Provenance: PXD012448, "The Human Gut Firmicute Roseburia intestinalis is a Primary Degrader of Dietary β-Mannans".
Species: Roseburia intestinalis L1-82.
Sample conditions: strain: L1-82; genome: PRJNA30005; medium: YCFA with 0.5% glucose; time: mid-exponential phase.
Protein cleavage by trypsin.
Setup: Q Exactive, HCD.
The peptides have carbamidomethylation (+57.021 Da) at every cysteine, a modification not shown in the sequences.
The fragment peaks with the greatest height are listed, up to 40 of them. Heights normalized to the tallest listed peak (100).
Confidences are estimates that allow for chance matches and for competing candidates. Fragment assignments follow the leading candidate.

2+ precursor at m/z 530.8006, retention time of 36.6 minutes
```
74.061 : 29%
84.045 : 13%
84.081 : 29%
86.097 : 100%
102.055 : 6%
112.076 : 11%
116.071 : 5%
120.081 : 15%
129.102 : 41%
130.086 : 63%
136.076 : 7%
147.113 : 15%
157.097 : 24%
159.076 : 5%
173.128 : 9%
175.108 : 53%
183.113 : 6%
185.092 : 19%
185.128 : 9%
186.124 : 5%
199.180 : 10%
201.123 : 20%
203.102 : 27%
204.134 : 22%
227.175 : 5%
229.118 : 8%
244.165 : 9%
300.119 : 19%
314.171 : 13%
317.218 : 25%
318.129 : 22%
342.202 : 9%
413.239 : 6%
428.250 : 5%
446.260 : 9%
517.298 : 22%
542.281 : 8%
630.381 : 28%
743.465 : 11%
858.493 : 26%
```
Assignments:
74.061  a1
84.045  imm E-H2O
84.081  imm K-NH3
86.097  imm L/I
102.055  imm E
129.102  y1-H2O
130.086  y1-NH3
147.113  y1
175.108  a2
185.092  b2-H2O
185.128  internal-LA
186.124  y2-H2O
199.180  internal-IL-CO
201.123  internal-DI-CO
203.102  b2
204.134  y2
227.175  internal-IL
229.118  internal-DI
300.119  b3-H2O
314.171  internal-LAE
317.218  y3
318.129  b3
342.202  internal-DIL
413.239  internal-DILA
428.250  y4-H2O
446.260  y4
517.298  y5
630.381  y6
743.465  y7
858.493  y8
Likeliest peptide: TTDILAELGK
Posterior probability: 99%
Mods: none | Chemical formula: C46H81N11O17 | Monoisotopic mass: 1059.5812 Da | Precursor mass error: +5.1 ppm | Share of listed intensity explained: 87% | From protein: Coenzyme A biosynthesis bifunctional protein CoaBC (coaBC, C7G6R9) | Neutral mass: 1059.587 Da